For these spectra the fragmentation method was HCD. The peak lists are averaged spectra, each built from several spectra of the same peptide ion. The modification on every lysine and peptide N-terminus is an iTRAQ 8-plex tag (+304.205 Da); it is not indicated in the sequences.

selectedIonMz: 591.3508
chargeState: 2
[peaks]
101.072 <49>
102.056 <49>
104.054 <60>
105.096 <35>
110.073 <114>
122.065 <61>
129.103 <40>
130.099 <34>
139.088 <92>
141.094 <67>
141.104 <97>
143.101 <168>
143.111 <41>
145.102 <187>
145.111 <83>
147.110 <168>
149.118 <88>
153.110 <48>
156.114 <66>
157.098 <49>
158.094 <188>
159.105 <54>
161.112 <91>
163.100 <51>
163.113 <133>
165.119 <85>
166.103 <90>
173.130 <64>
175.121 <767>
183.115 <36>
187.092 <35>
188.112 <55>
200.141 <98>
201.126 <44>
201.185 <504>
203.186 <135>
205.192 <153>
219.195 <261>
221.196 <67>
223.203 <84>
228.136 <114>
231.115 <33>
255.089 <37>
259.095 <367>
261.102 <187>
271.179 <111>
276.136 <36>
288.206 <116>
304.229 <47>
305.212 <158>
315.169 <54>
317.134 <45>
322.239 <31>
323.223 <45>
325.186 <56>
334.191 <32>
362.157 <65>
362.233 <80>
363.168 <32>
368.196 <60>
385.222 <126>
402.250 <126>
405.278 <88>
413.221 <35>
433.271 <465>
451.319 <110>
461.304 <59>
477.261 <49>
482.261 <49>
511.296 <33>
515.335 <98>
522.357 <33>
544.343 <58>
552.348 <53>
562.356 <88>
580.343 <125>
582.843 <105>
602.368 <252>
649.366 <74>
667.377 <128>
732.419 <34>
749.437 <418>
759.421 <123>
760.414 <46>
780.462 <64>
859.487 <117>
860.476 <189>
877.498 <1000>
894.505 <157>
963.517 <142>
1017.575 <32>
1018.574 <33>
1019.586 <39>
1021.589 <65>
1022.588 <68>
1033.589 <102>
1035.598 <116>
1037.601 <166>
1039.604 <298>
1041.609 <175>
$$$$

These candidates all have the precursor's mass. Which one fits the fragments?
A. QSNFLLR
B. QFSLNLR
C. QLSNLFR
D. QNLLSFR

B (QFSLNLR). How many b and y ions match? 5 for A, 11 for B, 3 for C and 3 for D.

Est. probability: 99%
Fragment matches: 101.072: immonium Q, 158.094: y1-NH3, 175.121: y1, 271.179: y2-NH3, 288.206: y2, 305.212: cleaved tag, 315.169: internal SLN, 385.222: y3-NH3, 402.250: y3, 405.278: a1, 433.271: b1, 515.335: y4, 552.348: a2, 580.343: b2, 582.843: p-NH3++, 602.368: y5, 649.366: b3-H2O, 667.377: b3, 749.437: y6, 780.462: b4, 894.505: b5